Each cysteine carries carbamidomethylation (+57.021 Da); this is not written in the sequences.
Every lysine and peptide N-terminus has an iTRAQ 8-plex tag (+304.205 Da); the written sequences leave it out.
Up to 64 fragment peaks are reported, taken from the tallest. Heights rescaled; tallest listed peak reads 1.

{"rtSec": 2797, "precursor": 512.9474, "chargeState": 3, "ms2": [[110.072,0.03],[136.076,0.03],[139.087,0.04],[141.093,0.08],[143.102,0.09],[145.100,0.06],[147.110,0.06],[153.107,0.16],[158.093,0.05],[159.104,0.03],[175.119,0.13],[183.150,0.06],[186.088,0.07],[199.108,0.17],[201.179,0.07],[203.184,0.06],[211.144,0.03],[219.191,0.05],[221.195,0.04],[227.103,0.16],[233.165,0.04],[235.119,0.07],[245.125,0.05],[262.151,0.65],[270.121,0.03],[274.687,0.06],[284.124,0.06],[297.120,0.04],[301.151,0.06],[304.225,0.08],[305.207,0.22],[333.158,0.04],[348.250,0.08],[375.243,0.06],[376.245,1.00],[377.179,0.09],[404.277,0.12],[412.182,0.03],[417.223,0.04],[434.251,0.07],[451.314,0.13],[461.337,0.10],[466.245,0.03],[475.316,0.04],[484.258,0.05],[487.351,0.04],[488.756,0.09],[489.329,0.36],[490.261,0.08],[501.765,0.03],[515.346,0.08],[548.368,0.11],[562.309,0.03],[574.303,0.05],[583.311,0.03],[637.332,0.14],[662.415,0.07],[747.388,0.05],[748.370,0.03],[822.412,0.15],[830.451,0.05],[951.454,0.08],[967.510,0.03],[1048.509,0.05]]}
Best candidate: AIPEGQFIDSR
ID confidence: confident, 99%
Elemental formula: C61[13C]7H109N18[15N]O21; Explained intensity: 41%; Bond coverage: 8 of 10; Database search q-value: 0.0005; Neutral mass: 1535.820 Da; Cleavage: one end was not made by the enzyme; Residues whose order the peaks leave open: A1-I2, G5-Q6
Annotated peaks: y2 = 262.151; b2 = 489.329; internal PE-CO = 199.108; internal PE = 227.103; y7 = 822.412; y5 = 637.332; y1 = 175.119; a2 = 461.337; y3 = 377.179; y8 = 951.454; y4 = 490.261; internal GQ = 186.088; internal IP-CO = 183.150; internal PEG = 284.124; y1-NH3 = 158.093; y9 = 1048.509; y2-NH3 = 245.125; internal GQF = 333.158; internal PEGQ = 412.182; internal IP = 211.144; y6-NH3 = 748.370

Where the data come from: Sample origin: Sus scrofa domesticus. enzyme=trypsin. Run on Orbitrap Fusion, fragmented with HCD.